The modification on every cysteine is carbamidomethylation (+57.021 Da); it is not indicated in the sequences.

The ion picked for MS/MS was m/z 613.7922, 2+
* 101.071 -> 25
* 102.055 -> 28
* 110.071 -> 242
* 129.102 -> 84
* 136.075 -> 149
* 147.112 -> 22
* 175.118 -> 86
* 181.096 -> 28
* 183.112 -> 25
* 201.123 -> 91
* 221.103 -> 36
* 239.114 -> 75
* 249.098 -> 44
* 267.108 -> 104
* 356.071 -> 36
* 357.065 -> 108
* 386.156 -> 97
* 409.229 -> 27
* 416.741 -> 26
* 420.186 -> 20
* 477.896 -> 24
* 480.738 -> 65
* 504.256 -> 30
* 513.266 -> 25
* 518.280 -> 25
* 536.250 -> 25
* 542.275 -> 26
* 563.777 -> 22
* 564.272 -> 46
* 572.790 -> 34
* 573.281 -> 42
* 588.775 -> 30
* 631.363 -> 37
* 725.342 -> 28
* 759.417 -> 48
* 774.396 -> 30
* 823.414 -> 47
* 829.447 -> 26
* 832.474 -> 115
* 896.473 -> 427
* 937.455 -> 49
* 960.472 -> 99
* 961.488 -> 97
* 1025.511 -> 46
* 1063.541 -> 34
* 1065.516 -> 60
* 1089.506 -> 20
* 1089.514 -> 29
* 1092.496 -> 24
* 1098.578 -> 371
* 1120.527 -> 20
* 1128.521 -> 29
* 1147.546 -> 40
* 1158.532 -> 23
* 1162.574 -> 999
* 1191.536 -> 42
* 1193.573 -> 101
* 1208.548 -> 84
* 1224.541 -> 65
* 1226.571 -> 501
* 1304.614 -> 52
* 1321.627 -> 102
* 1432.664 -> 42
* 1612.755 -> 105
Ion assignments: 175.118 [y1 +R], 823.414 [y6], 960.472 [y7 +H], 480.738 [y7^2+], 1089.514 [y8 +E], 267.108 [b2 +HE], 759.417 [y6-CH4SO], 896.473 [y7-CH4SO], 1025.511 [y8-CH4SO], 536.250 [y8-H2O^2+], 249.098 [b2-H2O], 386.156 [b3-H2O], 239.114 [a2], 1226.571 [precursor], 101.071 [immonium Q], 102.055 [immonium E], 110.071 [immonium H]
Top hit: HEHQLM(ox)LM(ox)R (almost certain)
Mods: oxidation on M6 and oxidation on M8 | Theoretical neutral mass: 1225.5696 Da | Precursor mass error: +0.2 ppm | Source protein: Paraspeckle component 1 (PSPC1, Q8WXF1) | Location: 313-321 | Neutral mass: 1225.570 Da

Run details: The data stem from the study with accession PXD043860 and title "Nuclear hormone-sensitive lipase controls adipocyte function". The sample comes from Homo sapiens. Digested with trypsin. Spectra from Q Exactive. These are deconvoluted peaks, so an ion of higher charge, the precursor included, can appear at its 1+ m/z.